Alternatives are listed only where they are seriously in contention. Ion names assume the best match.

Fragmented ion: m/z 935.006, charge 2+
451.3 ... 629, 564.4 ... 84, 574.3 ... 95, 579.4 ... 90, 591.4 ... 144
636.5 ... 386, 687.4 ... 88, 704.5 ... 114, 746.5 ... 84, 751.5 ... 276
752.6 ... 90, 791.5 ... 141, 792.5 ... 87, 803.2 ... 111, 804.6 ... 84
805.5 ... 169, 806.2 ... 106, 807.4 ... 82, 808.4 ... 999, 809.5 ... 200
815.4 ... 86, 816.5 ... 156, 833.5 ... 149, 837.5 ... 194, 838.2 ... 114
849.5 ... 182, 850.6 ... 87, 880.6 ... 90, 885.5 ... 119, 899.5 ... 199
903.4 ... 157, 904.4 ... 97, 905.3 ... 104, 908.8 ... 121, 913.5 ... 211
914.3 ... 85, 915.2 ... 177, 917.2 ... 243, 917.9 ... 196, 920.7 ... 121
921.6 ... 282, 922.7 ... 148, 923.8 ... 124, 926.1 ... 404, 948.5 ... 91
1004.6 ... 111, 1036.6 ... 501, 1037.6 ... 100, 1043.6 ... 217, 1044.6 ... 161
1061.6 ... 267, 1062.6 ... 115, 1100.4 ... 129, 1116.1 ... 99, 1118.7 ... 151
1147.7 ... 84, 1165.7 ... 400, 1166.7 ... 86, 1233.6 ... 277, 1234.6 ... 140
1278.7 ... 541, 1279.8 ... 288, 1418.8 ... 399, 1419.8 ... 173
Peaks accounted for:
mz,ion
451.3,y1 +K[+304.2071]
579.4,y2 +Q
636.5,y3 +G
751.5,y4 +D
808.4,y5 +G
921.6,y6 +L
1036.6,y7 +D
1165.7,y8 +E
1278.7,y9 +L
746.5,y11(2+) +NV
803.2,y12(2+) +L
591.4,b5
704.5,b6 +L
833.5,b7 +E
948.5,b8 +D
1061.6,b9 +L
1118.7,b10 +G
1233.6,b11 +D
1418.8,b13 +GQ
1147.7,y8-18
574.3,b5-17
687.4,b6-17
815.4,b7-18
816.5,b7-17
1043.6,b9-18
805.5,a7
926.1,precursor-18(2+)
752.6,y4 M+1
809.5,y5 M+1
922.7,y6 M+1
1037.6,y7 M+1
1062.6,b9 M+1
1166.7,y8 M+1
1234.6,b11 M+1
1279.8,y9 M+1
1419.8,b13 M+1
Possible sequences:
- YTLNVLEDLGDGQK[+304.2071]	very high
PTMs: a TMTpro tag on K14
Theoretical neutral mass: 1867.9852 Da
Explained intensity: 70%
Backbone bonds with an ion: 11 of 13
Source protein: Plastin-3 (PLS3, P13797)
Protein positions: 505-518
Protein's organism: Homo sapiens

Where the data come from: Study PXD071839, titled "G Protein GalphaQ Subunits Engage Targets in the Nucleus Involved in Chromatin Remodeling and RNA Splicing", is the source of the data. The origin of the sample is Homo sapiens. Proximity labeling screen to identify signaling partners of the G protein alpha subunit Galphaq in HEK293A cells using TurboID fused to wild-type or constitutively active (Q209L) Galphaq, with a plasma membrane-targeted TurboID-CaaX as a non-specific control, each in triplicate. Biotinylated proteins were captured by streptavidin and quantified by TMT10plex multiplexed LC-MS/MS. Sample conditions: strain: HEK293A; material: cells; extract: streptavidin pulldown of biotinylated proteins; multiplexed conditions: Galphaq(Q209L)-TurboID, Galphaq(wild type)-TurboID, TurboID-CaaX control. The sample was digested using trypsin. MS/MS on Orbitrap Fusion, fragmentation by CID. The fragment scans are low resolution (about ±0.5 m/z).